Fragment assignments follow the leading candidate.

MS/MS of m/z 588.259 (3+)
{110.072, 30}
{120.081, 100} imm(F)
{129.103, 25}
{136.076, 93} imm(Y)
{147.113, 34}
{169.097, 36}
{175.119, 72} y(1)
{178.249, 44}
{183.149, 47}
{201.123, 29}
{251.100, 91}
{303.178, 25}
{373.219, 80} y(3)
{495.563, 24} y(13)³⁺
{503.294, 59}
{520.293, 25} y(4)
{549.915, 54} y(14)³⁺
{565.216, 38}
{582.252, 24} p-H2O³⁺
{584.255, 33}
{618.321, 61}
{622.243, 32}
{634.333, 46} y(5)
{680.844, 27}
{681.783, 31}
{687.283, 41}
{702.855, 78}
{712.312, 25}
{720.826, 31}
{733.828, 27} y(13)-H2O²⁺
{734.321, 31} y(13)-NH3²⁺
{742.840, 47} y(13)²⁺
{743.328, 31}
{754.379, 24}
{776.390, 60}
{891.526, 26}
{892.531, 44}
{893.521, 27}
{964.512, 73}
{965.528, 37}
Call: DYDVIVDGVDNFPTR with a calcium ion in place of two protons (+37.947 Da); the site is not settled - 0.40

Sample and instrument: Species: Moorella thermoacetica ATCC 39073. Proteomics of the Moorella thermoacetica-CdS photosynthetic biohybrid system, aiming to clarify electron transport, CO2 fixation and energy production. Conditions of this sample: strain: ATCC 39073. Protease for the digest: trypsin. For these measurements the instrument was Orbitrap Fusion Lumos and fragmentation was done by HCD.